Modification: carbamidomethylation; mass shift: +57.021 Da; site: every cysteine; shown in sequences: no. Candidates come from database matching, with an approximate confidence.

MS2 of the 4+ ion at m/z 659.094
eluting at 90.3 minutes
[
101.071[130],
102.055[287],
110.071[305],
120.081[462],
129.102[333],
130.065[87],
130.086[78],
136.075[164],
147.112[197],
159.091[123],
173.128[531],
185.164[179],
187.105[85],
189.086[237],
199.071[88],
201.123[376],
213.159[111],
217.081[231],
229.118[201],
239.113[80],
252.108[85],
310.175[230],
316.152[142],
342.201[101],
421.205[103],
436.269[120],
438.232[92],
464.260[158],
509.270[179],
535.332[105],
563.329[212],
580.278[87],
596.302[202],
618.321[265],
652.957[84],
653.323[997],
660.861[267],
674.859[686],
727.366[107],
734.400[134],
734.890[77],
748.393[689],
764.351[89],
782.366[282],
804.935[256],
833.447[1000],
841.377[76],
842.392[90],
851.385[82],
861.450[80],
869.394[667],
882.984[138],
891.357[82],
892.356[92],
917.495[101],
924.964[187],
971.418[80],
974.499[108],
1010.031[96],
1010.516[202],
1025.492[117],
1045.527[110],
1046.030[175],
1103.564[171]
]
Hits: {"LVNHVSSMRPNIFLGVSEGSAQYK": 0.99}
PTMs: none | Share of listed intensity explained: 73% | Cleavages seen: 16 of 23 | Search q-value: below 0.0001 | Residues whose order the peaks leave open: L1-V2, N3-H4, S6-N11
Assignments: 101.07 is imm. Q, 102.06 is imm. E, 110.07 is imm. H, 120.08 is imm. F, 129.10 is y1-H2O, 130.09 is y1-NH3, 136.08 is imm. Y, 147.11 is y1, 185.16 is a2, 187.11 is internal-VS, 189.09 is internal-SE-CO, 199.07 is internal-SE-H2O, 213.16 is b2, 217.08 is internal-SE, 252.11 is internal-NH, 310.18 is y2, 316.15 is internal-VSE, 421.21 is y3-NH3, 436.27 is a4, 438.23 is y3, 464.26 is b4, 509.27 is y4, 535.33 is a5, 563.33 is b5, 596.30 is y5, 618.32 is b11++, 653.32 is y6, 674.86 is b12++, 748.39 is b13++, 764.35 is y7-H2O, 782.37 is y7, 804.94 is b14++, 833.45 is b15++, 869.39 is y8, 882.98 is b16++, 917.50 is b17-H2O++, 1010.52 is b19-H2O++, 1025.49 is y10

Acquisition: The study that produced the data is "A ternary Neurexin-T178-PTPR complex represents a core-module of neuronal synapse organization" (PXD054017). Species in the dataset: Mus musculus and Rattus norvegicus. Sample details: material: brain membrane fraction; treatment: none (input membranes); method: Q Exactive HF-X, HCD top25. Proteolysis was carried out with trypsin. The experiment used HCD for fragmentation.